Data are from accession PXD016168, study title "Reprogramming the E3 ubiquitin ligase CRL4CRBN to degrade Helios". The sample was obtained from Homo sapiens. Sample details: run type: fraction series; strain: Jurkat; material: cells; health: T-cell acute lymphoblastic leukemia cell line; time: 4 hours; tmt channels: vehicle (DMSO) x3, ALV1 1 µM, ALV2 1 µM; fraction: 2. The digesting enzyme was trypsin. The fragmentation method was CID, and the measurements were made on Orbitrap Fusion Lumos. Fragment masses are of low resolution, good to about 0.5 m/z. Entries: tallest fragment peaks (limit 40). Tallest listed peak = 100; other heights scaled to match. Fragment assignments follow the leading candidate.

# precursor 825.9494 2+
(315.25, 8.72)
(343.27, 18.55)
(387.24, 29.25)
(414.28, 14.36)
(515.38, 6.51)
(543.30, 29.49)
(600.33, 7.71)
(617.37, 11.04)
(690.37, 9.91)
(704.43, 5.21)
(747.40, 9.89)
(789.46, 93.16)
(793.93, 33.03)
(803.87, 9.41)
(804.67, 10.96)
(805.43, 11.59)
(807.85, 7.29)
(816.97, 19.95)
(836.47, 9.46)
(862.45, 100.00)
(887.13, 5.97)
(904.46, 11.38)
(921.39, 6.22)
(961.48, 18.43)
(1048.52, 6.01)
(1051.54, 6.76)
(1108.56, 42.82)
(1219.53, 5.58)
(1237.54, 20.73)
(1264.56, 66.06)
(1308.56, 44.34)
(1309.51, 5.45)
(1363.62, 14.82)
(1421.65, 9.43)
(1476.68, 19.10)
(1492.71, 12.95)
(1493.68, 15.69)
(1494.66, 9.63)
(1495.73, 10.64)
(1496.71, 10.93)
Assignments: a1 at 315.25; b1 at 343.27; y3 at 387.24; b2 at 414.28; a3 at 515.38; b3 at 543.30; b4 at 600.33; y6 at 690.37; b5 at 747.40; y7 at 789.46; precursor-H2O(2+) at 816.97; b6 at 862.45; y8 at 904.46; b7 at 961.48; b8 at 1048.52; y9 at 1051.54; y10 at 1108.56; y11-H2O at 1219.53; y11 at 1237.54; b10 at 1264.56; y12 at 1308.56; y12 iso1 at 1309.51; b11 at 1363.62; b12 at 1476.68
Sequences that fit:
  [+229.1629]-LAEGFDVSTDVIR - confident
Chemical formula: C70[13C]4H120N17[15N]O24; Matched intensity: 77%; Protein: Neugrin (NGRN, Q9NPE2); Protein's organism: Homo sapiens; Neutral mass: 1649.884 Da; Order taken from the database: T9-D10